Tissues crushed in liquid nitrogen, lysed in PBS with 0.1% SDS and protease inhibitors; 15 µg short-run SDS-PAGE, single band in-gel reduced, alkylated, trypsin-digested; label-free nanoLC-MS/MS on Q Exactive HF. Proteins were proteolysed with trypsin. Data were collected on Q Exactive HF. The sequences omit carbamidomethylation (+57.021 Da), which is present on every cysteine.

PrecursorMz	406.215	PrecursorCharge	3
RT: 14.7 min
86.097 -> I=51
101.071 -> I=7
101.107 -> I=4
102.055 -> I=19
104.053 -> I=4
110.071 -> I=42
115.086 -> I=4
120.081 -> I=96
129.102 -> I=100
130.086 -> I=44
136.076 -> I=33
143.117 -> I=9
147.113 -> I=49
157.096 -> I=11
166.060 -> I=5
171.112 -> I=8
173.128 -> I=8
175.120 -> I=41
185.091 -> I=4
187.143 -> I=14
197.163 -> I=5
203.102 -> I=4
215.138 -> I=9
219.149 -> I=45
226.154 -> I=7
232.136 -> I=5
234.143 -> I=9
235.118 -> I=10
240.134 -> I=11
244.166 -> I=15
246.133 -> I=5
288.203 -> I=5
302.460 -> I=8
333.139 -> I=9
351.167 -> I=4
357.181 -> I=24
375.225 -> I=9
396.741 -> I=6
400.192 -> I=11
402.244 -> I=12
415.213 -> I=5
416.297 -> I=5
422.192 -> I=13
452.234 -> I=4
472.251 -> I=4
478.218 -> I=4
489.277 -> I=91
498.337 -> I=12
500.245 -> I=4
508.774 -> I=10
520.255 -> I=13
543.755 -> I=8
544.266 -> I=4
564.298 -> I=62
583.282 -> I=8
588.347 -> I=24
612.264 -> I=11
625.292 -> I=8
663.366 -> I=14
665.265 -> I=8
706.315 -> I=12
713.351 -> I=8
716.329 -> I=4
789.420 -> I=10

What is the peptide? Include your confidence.
QKENEVSNLR [99%]

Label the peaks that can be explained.
86.097 is imm L/I, 101.071 is a1+, 101.107 is imm K, 102.055 is imm E, 120.081 is b2-H2O++, 175.120 is y1+, 185.091 is b3-NH3++, 240.134 is b2-NH3+, 288.203 is y2+, 402.244 is y3+, 472.251 is y4-NH3+, 489.277 is y4+, 500.245 is b4+, 588.347 is y5+, 612.264 is b5-NH3+